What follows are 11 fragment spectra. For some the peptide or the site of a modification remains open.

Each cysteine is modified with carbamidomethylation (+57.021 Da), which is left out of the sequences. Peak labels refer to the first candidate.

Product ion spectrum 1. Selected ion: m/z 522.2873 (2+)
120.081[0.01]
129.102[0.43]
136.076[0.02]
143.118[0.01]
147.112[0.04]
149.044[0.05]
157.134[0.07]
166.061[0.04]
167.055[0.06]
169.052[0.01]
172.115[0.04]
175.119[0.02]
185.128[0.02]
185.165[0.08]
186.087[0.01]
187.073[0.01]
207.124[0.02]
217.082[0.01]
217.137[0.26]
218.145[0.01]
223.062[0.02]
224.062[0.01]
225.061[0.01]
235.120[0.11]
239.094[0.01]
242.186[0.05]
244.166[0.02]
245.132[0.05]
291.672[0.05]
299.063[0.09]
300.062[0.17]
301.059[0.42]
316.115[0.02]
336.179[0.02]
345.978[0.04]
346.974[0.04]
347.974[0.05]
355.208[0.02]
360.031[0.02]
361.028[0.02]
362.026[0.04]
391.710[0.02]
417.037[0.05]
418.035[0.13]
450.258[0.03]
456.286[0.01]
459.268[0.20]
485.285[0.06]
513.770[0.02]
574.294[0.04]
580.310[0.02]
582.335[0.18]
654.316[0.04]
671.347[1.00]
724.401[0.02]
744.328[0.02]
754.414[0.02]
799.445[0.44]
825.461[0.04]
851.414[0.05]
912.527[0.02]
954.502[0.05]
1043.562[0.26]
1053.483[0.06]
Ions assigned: nothing assigned
Candidate peptides: no confident match
Observed mass: 1042.560 Da

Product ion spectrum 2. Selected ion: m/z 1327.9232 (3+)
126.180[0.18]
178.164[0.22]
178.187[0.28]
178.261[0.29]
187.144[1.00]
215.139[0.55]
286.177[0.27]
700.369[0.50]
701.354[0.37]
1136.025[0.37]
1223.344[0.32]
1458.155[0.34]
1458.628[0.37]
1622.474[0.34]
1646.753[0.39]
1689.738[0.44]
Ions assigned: 700.369 -> y6, 1458.155 -> y27 2+, 215.139 -> b2, 286.177 -> b3, 187.144 -> a2
Candidate peptides:
  TLAAM(+15.99)TSFVESDGEGAEPKPSVSEDDEEDELPARDEL - toss-up
Observed mass: 3980.748 Da

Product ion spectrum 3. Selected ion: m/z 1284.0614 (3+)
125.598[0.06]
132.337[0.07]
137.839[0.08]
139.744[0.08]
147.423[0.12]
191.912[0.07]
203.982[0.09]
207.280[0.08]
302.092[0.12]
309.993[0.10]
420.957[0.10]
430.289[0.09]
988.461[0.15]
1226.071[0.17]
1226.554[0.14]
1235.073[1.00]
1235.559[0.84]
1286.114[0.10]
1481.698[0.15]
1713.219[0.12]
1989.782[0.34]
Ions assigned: nothing assigned
Candidate peptides: not identified
Observed mass: 3849.162 Da

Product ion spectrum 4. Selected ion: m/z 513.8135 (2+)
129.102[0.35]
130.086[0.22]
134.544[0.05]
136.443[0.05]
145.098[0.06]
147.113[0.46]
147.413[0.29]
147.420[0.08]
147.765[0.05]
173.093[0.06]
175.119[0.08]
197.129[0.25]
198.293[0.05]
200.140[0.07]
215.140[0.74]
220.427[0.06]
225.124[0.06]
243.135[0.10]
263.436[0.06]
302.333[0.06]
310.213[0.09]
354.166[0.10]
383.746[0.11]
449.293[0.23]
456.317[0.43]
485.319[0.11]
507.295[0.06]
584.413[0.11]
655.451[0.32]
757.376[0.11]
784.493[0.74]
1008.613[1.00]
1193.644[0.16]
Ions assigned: 147.113 -> y1, 456.317 -> y4, 584.413 -> y5, 655.451 -> y6, 784.493 -> y7, 449.293 -> y8 2+, 243.135 -> b2, 129.102 -> y1-H2O, 130.086 -> y1-NH3, 383.746 -> y7-H2O 2+, 225.124 -> b2-H2O, 354.166 -> b3-H2O, 215.140 -> a2, 197.129 -> internal PV, 200.140 -> internal AK, 310.213 -> internal PVI
Candidate peptides:
  ELEAKPVIK - near certain
Precursor mass error: +0.3 ppm
Observed mass: 1025.612 Da

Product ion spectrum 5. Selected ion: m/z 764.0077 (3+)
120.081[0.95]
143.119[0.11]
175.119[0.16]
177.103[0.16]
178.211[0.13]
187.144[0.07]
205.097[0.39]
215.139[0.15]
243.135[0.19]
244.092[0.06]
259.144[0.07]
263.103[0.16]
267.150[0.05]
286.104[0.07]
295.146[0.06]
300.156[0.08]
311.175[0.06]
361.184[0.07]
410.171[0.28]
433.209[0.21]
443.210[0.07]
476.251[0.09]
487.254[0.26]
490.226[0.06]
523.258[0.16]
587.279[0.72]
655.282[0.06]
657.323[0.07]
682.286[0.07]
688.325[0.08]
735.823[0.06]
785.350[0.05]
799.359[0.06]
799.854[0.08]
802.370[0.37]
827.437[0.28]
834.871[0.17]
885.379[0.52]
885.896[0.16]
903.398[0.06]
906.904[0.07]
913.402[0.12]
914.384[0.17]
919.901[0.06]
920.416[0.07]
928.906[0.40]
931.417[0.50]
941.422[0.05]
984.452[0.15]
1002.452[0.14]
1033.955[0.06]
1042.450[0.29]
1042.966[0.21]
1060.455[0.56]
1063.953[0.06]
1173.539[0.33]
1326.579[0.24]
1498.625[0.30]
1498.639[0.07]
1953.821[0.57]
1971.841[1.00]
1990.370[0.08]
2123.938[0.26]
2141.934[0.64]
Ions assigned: nothing assigned
Candidate peptides: no peptide assigned
Observed mass: 2289.001 Da

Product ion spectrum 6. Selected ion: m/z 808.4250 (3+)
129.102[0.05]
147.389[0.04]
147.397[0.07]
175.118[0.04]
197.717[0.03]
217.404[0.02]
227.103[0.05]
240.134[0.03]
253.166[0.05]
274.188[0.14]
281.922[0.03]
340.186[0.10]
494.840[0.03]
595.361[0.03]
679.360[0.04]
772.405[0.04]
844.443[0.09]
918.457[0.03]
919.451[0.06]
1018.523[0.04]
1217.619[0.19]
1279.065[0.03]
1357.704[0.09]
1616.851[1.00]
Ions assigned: nothing assigned
Candidate peptides: not identified
Observed mass: 2422.253 Da

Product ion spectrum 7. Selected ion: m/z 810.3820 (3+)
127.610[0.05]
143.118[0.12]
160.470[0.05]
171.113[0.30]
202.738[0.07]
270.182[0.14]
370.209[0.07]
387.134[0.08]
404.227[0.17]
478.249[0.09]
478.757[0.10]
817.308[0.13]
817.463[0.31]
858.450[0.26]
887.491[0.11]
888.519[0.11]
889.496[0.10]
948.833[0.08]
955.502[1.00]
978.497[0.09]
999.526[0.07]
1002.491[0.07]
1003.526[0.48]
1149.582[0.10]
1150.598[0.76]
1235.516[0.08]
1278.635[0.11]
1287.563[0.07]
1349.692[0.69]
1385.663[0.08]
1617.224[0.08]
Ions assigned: 858.450 -> y7, 955.502 -> y8, 478.249 -> y8 2+, 1385.663 -> y12, 387.134 -> internal PCE
Candidate peptides:
  ESTVQLPCEVESDPPATVEWR - toss-up
Observed mass: 2428.124 Da

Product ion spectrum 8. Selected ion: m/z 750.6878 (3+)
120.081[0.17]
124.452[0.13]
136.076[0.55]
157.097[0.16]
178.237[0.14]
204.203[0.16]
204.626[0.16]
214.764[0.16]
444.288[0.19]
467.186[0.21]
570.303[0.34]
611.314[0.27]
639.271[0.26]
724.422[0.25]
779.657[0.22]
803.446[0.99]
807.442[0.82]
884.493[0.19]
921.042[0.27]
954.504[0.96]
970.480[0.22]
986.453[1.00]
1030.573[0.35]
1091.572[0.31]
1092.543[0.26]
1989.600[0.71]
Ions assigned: nothing assigned
Candidate peptides: no confident match
Observed mass: 2249.042 Da

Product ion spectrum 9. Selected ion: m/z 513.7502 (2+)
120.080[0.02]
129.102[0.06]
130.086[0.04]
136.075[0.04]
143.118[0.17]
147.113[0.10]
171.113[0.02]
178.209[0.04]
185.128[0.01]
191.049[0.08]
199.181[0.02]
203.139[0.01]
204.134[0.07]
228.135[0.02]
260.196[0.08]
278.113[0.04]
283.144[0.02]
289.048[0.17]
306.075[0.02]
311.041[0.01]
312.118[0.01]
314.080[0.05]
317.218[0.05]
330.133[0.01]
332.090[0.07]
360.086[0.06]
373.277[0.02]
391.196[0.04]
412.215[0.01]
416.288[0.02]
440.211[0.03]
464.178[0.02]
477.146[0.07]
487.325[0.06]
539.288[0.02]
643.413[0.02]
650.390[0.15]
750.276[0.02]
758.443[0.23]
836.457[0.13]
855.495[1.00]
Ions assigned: nothing assigned
Candidate peptides: no reliable match
Observed mass: 1025.486 Da

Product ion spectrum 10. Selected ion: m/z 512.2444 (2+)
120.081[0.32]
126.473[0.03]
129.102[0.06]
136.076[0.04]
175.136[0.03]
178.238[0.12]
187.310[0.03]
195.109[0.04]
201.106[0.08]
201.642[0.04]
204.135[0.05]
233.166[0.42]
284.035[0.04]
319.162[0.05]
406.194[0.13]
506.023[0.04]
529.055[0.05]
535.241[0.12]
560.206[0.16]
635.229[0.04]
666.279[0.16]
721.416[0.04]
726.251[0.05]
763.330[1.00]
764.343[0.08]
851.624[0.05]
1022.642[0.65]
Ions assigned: nothing assigned
Candidate peptides: unidentified
Observed mass: 1022.474 Da

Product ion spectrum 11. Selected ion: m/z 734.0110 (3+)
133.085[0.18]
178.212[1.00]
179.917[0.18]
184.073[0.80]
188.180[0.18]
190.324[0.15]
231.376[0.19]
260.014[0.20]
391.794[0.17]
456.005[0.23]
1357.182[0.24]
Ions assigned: nothing assigned
Candidate peptides: unknown
Observed mass: 2199.011 Da

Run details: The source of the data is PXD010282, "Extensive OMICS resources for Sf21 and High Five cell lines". The study's record names Spodoptera frugiperda and Trichoplusia ni. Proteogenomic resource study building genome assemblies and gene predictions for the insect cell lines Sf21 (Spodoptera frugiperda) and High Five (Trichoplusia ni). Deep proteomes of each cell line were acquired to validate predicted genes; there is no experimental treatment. The protease here was trypsin. Peaks come from MaxQuant's processed lists, in which most multiply charged fragments are given as 1+.